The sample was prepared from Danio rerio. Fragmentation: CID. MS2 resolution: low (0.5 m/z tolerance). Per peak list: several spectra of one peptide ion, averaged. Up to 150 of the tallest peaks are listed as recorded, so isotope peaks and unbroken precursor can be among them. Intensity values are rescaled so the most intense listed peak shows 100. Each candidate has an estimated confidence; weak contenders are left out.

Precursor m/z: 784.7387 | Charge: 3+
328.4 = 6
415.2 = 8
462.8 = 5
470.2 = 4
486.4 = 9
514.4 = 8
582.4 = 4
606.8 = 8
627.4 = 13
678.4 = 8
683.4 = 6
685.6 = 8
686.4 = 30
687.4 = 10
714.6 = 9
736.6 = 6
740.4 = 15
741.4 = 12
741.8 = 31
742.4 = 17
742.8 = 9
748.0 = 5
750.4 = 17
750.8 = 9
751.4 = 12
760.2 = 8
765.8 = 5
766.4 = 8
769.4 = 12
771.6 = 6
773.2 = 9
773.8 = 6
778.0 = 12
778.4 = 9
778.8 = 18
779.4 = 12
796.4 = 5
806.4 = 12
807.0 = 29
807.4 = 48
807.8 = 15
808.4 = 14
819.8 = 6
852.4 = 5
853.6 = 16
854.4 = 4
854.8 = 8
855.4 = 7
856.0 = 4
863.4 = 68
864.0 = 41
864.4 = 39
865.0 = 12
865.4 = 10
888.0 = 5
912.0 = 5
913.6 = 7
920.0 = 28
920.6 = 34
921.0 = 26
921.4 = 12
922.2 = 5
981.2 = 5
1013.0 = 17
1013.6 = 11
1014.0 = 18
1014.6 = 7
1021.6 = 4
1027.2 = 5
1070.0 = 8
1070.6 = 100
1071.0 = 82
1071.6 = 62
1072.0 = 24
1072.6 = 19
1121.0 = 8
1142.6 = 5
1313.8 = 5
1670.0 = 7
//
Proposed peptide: LVDWILIQC(cam)GDDLQRPEPGK
Certainty: confident
Modified residues: carbamidomethylation on C9; Elemental formula: C104H166N28O32S; Calculated mass: 2351.1944 Da; Backbone bonds with an ion: 13 of 19
Identified fragments:
1070.6,y18 2+
863.4,y15 2+
686.4,y12 2+
807.0,y14 2+
920.0,y16 2+
778.8,p-H2O 3+
750.4,y13 2+
1013.0,y17 2+
853.6,b7
740.4,b6
627.4,b5
486.4,a4
606.8,y11 2+
514.4,b4
913.6,b15 2+
1670.0,b14
683.4,y6
771.6,b13 2+
328.4,b3
462.8,y8 2+
1313.8,b11
1021.6,y9-H2O
854.4,b7 isotope